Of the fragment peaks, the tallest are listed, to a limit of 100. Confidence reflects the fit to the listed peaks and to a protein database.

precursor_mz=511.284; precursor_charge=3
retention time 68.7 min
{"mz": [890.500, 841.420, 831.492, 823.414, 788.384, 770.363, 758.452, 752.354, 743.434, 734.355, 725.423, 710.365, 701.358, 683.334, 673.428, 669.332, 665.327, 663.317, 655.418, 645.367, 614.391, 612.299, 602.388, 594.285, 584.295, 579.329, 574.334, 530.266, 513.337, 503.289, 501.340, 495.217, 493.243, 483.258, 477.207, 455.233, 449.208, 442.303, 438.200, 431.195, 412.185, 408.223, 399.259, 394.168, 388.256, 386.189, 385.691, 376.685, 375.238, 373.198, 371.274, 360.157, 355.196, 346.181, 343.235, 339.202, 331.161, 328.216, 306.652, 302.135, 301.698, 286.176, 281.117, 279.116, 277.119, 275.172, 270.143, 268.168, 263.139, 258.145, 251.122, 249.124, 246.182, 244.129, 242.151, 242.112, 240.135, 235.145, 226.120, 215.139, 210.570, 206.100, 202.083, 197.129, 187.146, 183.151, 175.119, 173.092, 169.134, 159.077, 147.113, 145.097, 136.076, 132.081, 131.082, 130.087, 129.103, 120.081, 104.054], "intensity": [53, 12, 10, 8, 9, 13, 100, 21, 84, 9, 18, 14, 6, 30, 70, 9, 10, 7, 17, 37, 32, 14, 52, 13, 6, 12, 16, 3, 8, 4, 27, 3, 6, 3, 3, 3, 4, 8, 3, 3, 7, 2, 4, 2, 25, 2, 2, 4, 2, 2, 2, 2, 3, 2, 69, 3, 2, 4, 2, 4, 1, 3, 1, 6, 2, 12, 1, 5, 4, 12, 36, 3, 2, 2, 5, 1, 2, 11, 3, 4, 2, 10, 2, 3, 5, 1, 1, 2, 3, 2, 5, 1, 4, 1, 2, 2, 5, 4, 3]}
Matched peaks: 147.113 [y1 +K]; 275.172 [y2 +Q]; 388.256 [y3 +L]; 501.340 [y4 +L]; 602.388 [y5 +T]; 301.698 [y5²⁺]; 673.428 [y6 +A]; 831.492 [y8 +SA]; 701.358 [b7]; 788.384 [b8 +S]; 129.103 [y1-H2O]; 130.087 [y1-NH3]; 258.145 [y2-NH3]; 655.418 [y6-H2O]; 328.216 [y6-H2O²⁺]; 412.185 [b4-H2O]; 612.299 [b6-H2O]; 306.652 [b6-H2O²⁺]; 683.334 [b7-H2O]; 770.363 [b8-H2O]; 385.691 [b8-H2O²⁺]; 841.420 [b9-H2O]; 159.077 [a2]; 226.120 [internal AAT-H2O]; 244.129 [internal AAT]; 268.168 [internal ATL-H2O]; 286.176 [internal ATL]; 331.161 [internal TASA]; 399.259 [internal ATLL]
Best match: EGDKVTASAATLLQK
Conf.: secure
Taxon: Toxoplasma gondii | Neutral mass: 1530.830 Da
Probably co-isolated: MFETAVPVK (2+, m/z 511.27): 246.182 [y2]; 279.116 [b2]; 343.235 [y3]; 442.303 [y4]; 513.337 [y5]; 614.391 [y6]; 743.434 [y7]; 890.500 [y8]

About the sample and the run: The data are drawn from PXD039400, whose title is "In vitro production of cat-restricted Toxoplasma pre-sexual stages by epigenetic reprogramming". Species in the dataset: Homo sapiens and Toxoplasma gondii RH. The sample: strain: RH AP2XII-1 mAID / AP2XI-2 mAID; material: infected human foreskin fibroblast cells; genotype: AP2XII-1 and AP2XI-2 conditional double knockdown (auxin-inducible degron); treatment: indole-3-acetic acid (AP2 depletion); time: 48 h; medium: DMEM with 10% fetal bovine serum. The protease here was trypsin. The instrument was Q Exactive HF.